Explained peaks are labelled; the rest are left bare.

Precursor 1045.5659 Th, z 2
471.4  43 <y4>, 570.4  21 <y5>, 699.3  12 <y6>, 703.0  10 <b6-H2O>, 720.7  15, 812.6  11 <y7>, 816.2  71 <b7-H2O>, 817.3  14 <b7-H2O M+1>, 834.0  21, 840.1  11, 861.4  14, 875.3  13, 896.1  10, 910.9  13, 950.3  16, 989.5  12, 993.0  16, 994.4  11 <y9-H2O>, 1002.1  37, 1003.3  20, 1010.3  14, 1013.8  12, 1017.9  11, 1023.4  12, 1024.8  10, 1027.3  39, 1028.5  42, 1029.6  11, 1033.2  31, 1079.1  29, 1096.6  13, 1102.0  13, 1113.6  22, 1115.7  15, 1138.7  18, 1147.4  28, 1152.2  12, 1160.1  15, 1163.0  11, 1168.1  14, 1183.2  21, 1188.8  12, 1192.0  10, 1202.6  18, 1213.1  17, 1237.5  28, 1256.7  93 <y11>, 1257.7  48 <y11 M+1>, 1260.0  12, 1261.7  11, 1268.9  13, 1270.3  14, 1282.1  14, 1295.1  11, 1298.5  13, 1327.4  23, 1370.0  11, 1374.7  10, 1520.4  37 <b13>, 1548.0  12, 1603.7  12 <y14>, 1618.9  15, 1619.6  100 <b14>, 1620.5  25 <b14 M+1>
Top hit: (+42.01)-MEAIFSIPFTVLEVPNLK [strong, 90%]
Mods: acetylation on the N-terminus; Mass error: +0.1 ppm; Share of listed intensity explained: 38%; Bond coverage: 6 of 17; Source protein: Oligosaccharyltransferase complex subunit (CGI_10015493, K1QR92); Protein positions: 1-18; Taxon: Magallana gigas; Observed mass: 2089.117 Da

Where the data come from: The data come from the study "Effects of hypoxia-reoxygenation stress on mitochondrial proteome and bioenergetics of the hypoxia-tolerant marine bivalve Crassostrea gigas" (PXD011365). Sample source (organism): Magallana gigas. Sample details: material: gill mitochondria. Protease: trypsin. Fragmentation mode: CID. Fragments were measured at unit resolution, so match them within 0.5 m/z.